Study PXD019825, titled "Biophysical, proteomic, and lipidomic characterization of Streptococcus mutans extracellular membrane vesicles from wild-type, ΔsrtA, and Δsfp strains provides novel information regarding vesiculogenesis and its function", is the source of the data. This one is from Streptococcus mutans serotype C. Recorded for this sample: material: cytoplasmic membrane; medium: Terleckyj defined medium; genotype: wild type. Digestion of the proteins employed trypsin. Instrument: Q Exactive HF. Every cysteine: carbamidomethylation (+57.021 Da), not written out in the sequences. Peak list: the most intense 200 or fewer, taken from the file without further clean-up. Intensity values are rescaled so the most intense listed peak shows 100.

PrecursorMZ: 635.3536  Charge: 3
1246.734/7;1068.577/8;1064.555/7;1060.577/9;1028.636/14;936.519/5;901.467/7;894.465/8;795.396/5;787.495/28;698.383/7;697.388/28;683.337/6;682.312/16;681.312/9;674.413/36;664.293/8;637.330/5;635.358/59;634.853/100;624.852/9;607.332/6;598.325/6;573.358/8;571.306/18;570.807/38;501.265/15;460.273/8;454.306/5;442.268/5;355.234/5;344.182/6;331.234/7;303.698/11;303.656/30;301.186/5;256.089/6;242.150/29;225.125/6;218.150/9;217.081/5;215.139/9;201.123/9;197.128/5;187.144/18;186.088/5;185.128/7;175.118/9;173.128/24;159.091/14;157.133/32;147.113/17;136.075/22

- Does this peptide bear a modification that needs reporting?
  No reportable modification.

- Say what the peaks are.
  147.113 = y1+, 201.123 = y2-NH3+, 218.150 = y2+, 331.234 = y3+, 344.182 = int(ELT), 442.268 = y4-H2O+, 460.273 = y4+, 501.265 = b5+, 573.358 = y5+, 598.325 = b6+, 674.413 = y6+, 697.388 = b7+, 787.495 = y7+, 901.467 = b9+, 1060.577 = y10+

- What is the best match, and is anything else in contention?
  SDVKAPVFGSELTIELAK
How sure: 99%
Close rivals: n/a

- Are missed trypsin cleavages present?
  Yes; the enzyme missed 1, after K4.

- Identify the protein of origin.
  Ribonuclease J (rnj, A0AAX1K353), residues 83 to 100.